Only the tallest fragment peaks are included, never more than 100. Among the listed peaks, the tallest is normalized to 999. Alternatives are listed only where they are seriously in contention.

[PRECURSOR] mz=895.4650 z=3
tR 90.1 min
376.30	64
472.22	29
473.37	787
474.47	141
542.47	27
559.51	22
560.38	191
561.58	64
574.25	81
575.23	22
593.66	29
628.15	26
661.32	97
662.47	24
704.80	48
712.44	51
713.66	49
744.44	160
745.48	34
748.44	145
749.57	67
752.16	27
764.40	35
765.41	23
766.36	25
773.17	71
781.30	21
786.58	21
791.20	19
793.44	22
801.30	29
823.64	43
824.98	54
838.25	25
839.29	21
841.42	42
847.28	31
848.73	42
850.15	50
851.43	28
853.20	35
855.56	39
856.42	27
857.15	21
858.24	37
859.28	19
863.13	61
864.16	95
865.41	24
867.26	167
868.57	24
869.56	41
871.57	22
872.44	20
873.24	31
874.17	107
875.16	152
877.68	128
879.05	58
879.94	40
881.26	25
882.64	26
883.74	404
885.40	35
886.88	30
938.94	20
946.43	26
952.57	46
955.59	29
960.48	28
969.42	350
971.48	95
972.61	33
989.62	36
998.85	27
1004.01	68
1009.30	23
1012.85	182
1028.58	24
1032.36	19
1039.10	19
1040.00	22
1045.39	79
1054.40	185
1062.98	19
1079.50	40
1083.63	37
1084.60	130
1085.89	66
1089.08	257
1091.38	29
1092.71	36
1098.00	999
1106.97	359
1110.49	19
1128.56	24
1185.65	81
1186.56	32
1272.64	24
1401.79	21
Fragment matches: y1 = 376.30; y2 = 473.37; y3 = 560.38; y4 = 661.32; y5 = 748.44; y7 = 952.57; b3 = 574.25; b4 = 744.44; b7 = 971.48; b8 = 1084.60; b9 = 1185.65; b10 = 1272.64; b11 = 1401.79; b14++ = 867.26; b16++ = 969.42; b17++ = 1012.85; b19++ = 1106.97; b6-NH3 = 841.42; b18-H2O++ or b18-NH3++ = 1054.40; b19-H2O++ or b19-NH3++ = 1098.00; y2 iso1 = 474.47; b3 iso1 = 575.23; y4 iso1 = 662.47; b4 iso1 = 745.48; y5 iso1 = 749.57; b7 iso1 = 972.61; b9 iso1 = 1186.56
Matches:
1) (tmt)-C(cam)AIK(ac)GGLLTSEEDSGFSTSPK(tmt): 99%
Modifications: a TMT 6/10/11-plex tag on the N-terminus, carbamidomethylation on C1, acetylation on K4 and a TMT 6/10/11-plex tag on K21
Molecular formula: C110[13C]8H192N26[15N]2O40S
Monoisotopic mass: 2683.3780 Da
Intensity explained: 57%
Bonds covered: 13 of 20
Protein's organism: Homo sapiens
Stretches of unproven order: C1-I3, G5-L7, E12-S14, G15-F16

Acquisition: Material from Homo sapiens was analysed. Recorded for this sample: material: cells; health: high grade serous ovarian cancer; extract: acetyl-lysine peptide enrichment (acetylome); multiplexed conditions: cell line pairs (platinum-sensitive and resistant), carboplatin 8 h, 24 h or vehicle, plus bridge channel. The protein sample was treated with trypsin for digestion. The peptide ions were fragmented by CID; the mass spectrometer was Orbitrap Fusion. Fragments were measured at unit resolution, so match them within 0.5 m/z.